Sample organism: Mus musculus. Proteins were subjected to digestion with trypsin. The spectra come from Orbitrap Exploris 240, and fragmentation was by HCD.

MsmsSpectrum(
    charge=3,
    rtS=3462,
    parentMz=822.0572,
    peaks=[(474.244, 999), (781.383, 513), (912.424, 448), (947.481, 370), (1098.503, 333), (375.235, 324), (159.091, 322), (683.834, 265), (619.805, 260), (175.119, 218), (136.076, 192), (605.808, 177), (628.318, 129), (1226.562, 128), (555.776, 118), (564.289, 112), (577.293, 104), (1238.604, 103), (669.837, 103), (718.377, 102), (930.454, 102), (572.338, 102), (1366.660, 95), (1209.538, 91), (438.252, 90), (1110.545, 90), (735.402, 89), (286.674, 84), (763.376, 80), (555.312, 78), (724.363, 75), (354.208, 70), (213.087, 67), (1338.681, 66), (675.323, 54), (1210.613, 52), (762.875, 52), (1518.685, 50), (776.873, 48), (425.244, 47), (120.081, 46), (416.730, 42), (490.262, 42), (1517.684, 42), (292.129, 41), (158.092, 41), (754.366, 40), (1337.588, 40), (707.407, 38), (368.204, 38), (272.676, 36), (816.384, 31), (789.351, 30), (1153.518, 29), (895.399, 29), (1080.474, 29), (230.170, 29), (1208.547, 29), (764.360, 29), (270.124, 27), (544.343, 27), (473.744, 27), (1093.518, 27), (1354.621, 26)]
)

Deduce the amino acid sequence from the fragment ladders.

At charge 3+, a precursor m/z of 822.0572 gives a neutral mass of 2463.150 Da.

y series | from C-terminus | start H2O + H+ (19.018):
y1 175.119: +156.101 = R
y3 375.235: +200.116 = tentatively L/I + S, or T + V, order unknown
y4 490.262: +115.027 = D
y5 577.293: +87.031 = S
y6 724.363: +147.070 = F
y7 781.383: +57.020 = G
y8 912.424: +131.041 = M
y9 1098.503: +186.079 = W
y10 1226.562: +128.059 = Q
y11 1354.621: +128.059 = Q
y12 1517.684: +163.063 = Y
The gap from the last y ion to the whole peptide (MH+) is 946.47, which corresponds to a gap that this step does not resolve

b series, reading in from the N-terminus, initial value a proton (1.007):
b? 572.338: +571.331 = tentatively R + W, after taking off the terminal +229.16, order unknown
b? 735.402: +163.064 = Y
b? 947.481: +212.079 = tentatively D + P, order unknown
b? 1110.545: +163.064 = Y
b? 1238.604: +128.059 = Q
b? 1366.660: +128.056 = Q

These singly charged ions give only part of the sequence: <gap 571.331>Y<gap 212.079>YQQWMGFSD<gap 200.116>R.

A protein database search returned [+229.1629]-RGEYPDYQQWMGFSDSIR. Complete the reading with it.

[+229.1629]-RGE accounts for the 571.331 gap (calc. 571.328).
PD accounts for the 212.079 gap (calc. 212.080).
SI accounts for the 200.116 gap (calc. 200.116).
Calculated mass 2463.148 Da; observed 2463.150 Da.

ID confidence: very high, 99%
Peak identities:
mz,ion
175.119,y1
375.235,y3
490.262,y4
577.293,y5
724.363,y6
781.383,y7
912.424,y8
1098.503,y9
1226.562,y10
1354.621,y11
1517.684,y12
572.338,b3
286.674,b3^2
735.402,b4
368.204,b4^2
416.730,b5^2
947.481,b6
474.244,b6^2
1110.545,b7
555.776,b7^2
1238.604,b8
619.805,b8^2
1366.660,b9
683.834,b9^2
776.873,b10^2
158.092,y1-NH3
763.376,y7-H2O
764.360,y7-NH3
895.399,y8-NH3
1208.547,y10-H2O
1209.538,y10-NH3
1337.588,y11-NH3
555.312,b3-NH3
718.377,b4-NH3
930.454,b6-NH3
1093.518,b7-NH3
675.323,b9-NH3^2
544.343,a3
707.407,a4
1210.613,a8
816.384,p-NH3^3
213.087,int PD
292.129,int YQ
120.081,immonium F
136.076,immonium Y
159.091,immonium W
230.170,tag ion
1518.685,y12+i